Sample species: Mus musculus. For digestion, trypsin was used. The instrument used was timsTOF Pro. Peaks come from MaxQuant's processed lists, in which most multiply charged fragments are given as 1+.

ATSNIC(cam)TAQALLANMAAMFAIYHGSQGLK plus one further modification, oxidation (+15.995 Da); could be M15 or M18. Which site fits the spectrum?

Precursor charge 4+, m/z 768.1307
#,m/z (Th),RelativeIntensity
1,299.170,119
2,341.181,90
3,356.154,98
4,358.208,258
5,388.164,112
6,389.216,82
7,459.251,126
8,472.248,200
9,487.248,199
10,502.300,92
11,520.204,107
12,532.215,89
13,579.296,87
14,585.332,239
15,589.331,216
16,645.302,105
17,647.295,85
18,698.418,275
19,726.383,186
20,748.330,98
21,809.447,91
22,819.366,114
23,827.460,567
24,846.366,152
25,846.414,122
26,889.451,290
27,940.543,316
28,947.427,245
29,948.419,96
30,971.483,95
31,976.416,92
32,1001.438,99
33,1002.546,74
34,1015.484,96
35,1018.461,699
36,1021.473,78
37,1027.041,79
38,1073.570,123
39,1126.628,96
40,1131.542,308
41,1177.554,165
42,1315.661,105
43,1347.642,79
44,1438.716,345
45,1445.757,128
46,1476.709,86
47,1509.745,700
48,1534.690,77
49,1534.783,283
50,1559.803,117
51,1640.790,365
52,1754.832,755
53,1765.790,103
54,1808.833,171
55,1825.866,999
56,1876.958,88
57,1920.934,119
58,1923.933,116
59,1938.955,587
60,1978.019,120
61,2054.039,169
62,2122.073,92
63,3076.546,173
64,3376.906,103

Answer: M18 (ATSNIC(cam)TAQALLANMAAM(ox)FAIYHGSQGLK). The modification must be on M18, not on M15, to fit y(13) at 1438.716 and y(14) at 1509.745.

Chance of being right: 98%
Identified fragments: 589.331 y(6) | 726.383 y(7) | 889.451 y(8) | 1002.546 y(9) | 1073.570 y(10) | 1438.716 y(13) | 1509.745 y(14) | 1640.790 y(15) | 1754.832 y(16) | 1825.866 y(17) | 1938.955 y(18) | 487.248 b(5) | 748.330 b(7) | 819.366 b(8) | 947.427 b(9) | 1018.461 b(10) | 1131.542 b(11) | 1315.661 b(13) | 1445.757 y(14)-CH4SO | 1808.833 y(17)-NH3 | 1920.934 y(18)-H2O | 356.154 b(4)-H2O | 1001.438 b(10)-NH3 | 299.170 int LAN | 388.164 int NIC(cam)